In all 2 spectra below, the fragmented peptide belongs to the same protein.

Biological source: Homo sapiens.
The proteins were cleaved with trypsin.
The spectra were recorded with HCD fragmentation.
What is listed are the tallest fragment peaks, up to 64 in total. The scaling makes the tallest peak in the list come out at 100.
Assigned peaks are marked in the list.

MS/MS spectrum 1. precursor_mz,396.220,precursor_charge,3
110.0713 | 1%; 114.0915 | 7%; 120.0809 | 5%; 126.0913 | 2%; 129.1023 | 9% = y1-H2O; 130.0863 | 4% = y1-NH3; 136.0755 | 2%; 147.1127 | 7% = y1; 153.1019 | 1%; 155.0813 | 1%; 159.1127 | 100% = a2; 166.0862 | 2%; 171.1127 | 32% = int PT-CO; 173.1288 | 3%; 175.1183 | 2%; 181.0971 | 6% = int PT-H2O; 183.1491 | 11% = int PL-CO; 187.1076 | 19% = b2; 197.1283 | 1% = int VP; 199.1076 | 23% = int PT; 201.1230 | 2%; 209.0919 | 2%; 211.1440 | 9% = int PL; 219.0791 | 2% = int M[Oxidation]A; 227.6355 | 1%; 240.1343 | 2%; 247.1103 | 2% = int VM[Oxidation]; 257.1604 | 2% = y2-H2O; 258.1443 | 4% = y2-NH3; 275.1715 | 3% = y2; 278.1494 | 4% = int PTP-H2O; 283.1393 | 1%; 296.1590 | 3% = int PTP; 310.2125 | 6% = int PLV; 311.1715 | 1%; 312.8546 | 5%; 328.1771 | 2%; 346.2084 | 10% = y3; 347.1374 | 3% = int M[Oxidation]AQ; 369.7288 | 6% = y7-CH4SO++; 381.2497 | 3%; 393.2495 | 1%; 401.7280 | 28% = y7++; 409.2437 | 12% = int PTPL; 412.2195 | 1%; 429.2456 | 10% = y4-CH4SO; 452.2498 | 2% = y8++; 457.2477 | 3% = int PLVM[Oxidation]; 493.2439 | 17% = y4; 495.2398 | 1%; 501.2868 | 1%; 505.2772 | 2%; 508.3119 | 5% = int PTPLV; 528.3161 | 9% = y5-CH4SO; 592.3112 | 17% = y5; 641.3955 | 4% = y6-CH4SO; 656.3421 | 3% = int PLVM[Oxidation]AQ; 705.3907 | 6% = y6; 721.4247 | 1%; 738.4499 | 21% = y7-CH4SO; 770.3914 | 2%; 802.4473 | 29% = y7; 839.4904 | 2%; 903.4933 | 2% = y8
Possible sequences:
  SVPTPLVM[Oxidation]AQK: 0.99

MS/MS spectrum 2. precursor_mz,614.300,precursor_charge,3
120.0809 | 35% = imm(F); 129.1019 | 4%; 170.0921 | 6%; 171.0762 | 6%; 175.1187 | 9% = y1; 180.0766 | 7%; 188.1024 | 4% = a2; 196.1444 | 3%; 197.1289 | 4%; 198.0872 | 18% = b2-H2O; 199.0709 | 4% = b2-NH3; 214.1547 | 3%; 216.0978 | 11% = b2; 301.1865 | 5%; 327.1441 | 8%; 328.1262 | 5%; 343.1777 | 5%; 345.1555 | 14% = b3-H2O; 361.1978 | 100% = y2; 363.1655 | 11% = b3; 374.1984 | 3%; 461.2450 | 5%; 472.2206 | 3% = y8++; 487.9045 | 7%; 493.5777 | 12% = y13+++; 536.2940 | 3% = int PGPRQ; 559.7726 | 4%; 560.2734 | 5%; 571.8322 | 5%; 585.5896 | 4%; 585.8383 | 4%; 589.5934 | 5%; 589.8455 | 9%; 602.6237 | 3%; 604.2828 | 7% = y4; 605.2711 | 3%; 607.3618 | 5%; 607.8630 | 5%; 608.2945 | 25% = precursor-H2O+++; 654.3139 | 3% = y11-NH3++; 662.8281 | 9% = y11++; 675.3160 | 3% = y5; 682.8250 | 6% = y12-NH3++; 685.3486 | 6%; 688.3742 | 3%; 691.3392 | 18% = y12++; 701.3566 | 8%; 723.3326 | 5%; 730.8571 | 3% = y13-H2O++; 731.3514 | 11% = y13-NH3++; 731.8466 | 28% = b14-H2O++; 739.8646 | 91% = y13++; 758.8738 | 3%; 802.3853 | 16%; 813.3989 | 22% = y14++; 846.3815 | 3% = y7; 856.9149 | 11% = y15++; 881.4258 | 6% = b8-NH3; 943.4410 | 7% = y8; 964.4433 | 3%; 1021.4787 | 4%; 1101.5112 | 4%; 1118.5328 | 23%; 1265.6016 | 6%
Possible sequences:
  QSFPGPRQPNGAQDWR: 0.99

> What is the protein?
Proline and serine-rich protein 2 (PROSER2, Q86WR7).

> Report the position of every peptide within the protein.
SVPTPLVMAQK (190-200), QSFPGPRQPNGAQDWR (381-396).

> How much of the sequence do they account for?
6% coverage, from 27 of 435 residues.